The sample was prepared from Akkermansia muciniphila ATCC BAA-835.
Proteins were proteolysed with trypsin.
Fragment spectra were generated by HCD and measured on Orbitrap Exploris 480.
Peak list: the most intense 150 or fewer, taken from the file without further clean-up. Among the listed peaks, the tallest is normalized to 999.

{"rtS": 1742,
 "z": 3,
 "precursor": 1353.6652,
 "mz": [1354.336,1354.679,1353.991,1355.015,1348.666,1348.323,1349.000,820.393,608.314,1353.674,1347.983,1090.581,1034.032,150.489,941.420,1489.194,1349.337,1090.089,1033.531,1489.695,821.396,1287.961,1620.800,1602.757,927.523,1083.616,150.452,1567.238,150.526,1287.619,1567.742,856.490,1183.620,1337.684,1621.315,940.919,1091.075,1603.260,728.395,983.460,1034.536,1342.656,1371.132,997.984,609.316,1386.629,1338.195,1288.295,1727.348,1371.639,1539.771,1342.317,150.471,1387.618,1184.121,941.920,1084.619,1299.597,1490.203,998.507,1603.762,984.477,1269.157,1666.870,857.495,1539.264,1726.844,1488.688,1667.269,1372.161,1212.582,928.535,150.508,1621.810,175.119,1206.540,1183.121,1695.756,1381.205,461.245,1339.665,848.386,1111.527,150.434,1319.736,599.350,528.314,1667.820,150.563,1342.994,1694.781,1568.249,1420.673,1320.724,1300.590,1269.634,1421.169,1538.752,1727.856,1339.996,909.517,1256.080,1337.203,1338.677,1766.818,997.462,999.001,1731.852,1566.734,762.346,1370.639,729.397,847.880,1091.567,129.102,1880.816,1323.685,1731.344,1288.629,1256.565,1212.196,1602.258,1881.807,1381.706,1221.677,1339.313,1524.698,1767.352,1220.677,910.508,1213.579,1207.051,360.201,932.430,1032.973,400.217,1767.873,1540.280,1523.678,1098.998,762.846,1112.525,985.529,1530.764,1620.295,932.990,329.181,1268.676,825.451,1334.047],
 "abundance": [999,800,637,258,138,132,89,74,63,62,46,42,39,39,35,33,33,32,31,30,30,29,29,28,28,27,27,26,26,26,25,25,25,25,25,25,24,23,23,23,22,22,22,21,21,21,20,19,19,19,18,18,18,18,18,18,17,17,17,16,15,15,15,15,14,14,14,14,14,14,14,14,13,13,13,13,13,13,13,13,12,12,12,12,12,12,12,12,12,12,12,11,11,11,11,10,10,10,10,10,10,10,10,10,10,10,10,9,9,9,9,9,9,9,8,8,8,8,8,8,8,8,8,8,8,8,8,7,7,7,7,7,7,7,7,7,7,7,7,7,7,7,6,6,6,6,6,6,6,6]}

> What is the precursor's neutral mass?
From (m/z − 1.00728) × 3 we get 4057.974 Da.

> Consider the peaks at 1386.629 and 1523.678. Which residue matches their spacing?
Gap 137.049: histidine (H), residue mass 137.059.

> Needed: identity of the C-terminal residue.
Arginine (R).

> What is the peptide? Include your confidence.
AKSQLAEKAGVHVTEVTNMAIWGNHSSTQYPDFTNAR (prob. 99%)

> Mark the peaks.
175.119 → y1
329.181 → int. SQL
360.201 → y3
400.217 → int. SQLA
461.245 → y4
528.314 → b5
599.350 → b6
608.314 → y5
609.316 → y5 13C
728.395 → b7
729.397 → b7 13C
762.346 → y13^2
762.846 → y13^2 13C
820.393 → y7
821.396 → y7 13C
847.880 → y15^2
848.386 → y15^2 13C
856.490 → b8
857.495 → b8 13C
909.517 → b9-18
910.508 → b9-17
927.523 → b9
928.535 → b9 13C
940.919 → y16^2
941.420 → y16^2 13C
941.920 → y16^2 13C2
983.460 → y8
997.462 → y17^2
1032.973 → y18^2
1033.531 → b20^2
1034.032 → b20^2 13C
1034.536 → b20^2 13C2
1083.616 → b11
1084.619 → b11 13C
1090.089 → b21^2
1111.527 → y9
1112.525 → y9 13C
1183.121 → b22^2
1183.620 → b22^2 13C
1184.121 → b22^2 13C2
1212.582 → y10
1213.579 → y10 13C
1220.677 → b12
1221.677 → b12 13C
1268.676 → b24^2
1299.597 → y11
1300.590 → y11 13C
1319.736 → b13
1337.203 → b25^2
1347.983 → p-17^3
1348.323 → p-17^3 13C
1348.666 → p-17^3 13C2
1349.000 → p-17^3 13C3
1370.639 → y24^2
1371.132 → y24^2 13C
1371.639 → y24^2 13C2
1372.161 → b26-17^2
1386.629 → y12
1488.688 → y26^2
1489.194 → y26^2 13C
1489.695 → y26^2 13C2
1490.203 → y26^2 13C3
1523.678 → y13
1538.752 → b29^2
1539.264 → b29^2 13C
1539.771 → b29^2 13C2
1540.280 → b29^2 13C3
1566.734 → y28^2
1567.238 → y28^2 13C
1567.742 → y28^2 13C2
1568.249 → y28^2 13C3
1602.258 → y29^2
1602.757 → y29^2 13C
1603.260 → y29^2 13C2
1603.762 → y29^2 13C3
1620.295 → b30^2
1694.781 → y15
1880.816 → y16
1881.807 → y16 13C

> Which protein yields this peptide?
Malate dehydrogenase (mdh, B2UKY5), residues 163 to 199.

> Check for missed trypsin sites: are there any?
Missed cleavage count: 2; located after K2 and K8.